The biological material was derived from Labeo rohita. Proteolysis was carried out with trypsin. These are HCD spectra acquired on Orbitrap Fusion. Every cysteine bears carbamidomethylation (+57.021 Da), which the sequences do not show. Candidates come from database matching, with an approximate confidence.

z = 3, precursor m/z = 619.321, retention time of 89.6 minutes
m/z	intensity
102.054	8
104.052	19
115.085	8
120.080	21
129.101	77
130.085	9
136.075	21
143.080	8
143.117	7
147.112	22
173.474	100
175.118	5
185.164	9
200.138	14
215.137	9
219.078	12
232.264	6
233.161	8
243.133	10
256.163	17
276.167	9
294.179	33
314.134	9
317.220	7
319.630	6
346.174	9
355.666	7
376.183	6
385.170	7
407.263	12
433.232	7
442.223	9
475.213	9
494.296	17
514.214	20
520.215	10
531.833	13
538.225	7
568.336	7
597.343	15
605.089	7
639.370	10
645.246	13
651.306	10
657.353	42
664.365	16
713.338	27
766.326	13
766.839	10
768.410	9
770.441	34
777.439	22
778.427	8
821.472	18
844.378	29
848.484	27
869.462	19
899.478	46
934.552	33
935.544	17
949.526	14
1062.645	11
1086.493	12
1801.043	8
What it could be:
1. AKPTDAEMLEIYSLFK (prob. 99%)
Monoisotopic mass: 1854.9437 Da
Bond coverage: 10 of 15
From protein: Acyl-CoA-binding protein (ROHU_032498, A0A498LFM5)
Residues: 18-33
Observed mass: 1854.941 Da
Peak identities:
y1	147.112
y2	294.179
y3	407.263
y4	494.296
y5	657.353
y6	770.441
y7	899.478
b2	200.138
b7	713.338
b8	844.378
b10	1086.493
y1-H2O	129.101
y1-NH3	130.085
y2-H2O	276.167
PTD internal	314.134
PTDA internal	385.170
KPTD internal	442.223
PTDAE internal	514.214
PTDAEM internal	645.246
E immonium	102.054
M immonium	104.052
F immonium	120.080
Y immonium	136.075
Apparently also in the isolation window: M(ox)AATFIGNSTAIQELFK/3 at m/z 619.99, with b2 219.078, b5 538.225, y5 664.365, y6 777.439, y7 848.484, y8 949.526